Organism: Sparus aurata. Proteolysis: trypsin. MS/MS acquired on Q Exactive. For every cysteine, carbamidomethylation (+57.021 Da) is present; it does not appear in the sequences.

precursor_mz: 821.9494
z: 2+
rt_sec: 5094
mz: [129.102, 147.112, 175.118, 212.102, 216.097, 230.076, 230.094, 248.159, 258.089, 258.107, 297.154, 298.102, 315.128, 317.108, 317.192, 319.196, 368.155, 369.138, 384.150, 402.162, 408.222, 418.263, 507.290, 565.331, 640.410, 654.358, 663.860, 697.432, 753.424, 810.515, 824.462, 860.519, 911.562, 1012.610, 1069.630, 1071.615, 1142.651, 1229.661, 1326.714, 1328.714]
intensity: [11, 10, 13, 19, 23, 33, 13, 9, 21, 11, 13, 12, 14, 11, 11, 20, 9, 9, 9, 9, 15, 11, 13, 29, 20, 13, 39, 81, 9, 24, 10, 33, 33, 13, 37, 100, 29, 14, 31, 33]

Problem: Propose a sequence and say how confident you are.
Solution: VSQGEAPNPVVFVATK
Estimated probability: 0.90

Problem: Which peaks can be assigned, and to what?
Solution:
| m/z | ion |
|---|---|
| 129.10 | y1-H2O |
| 147.11 | y1 |
| 248.16 | y2 |
| 258.11 | internal-GEA |
| 297.15 | b3-H2O |
| 315.13 | internal-QGE |
| 319.20 | y3 |
| 402.16 | internal-SQGE |
| 408.22 | internal-PNPV |
| 418.26 | y4 |
| 507.29 | internal-PNPVV |
| 565.33 | y5 |
| 654.36 | internal-PNPVVF |
| 860.52 | y8 |
| 1071.62 | y10 |
| 1142.65 | y11 |
| 1328.71 | y13 |
Further peaks fit a co-eluting peptide: NDSPCGTTIGPILAAR (2+), giving y1 175.12, b2 230.08, b3 317.11, y3 317.19, y6 640.41, y7 697.43, y8 810.52, y9 911.56, y10 1012.61, y11 1069.63, y12 1229.66, y13 1326.71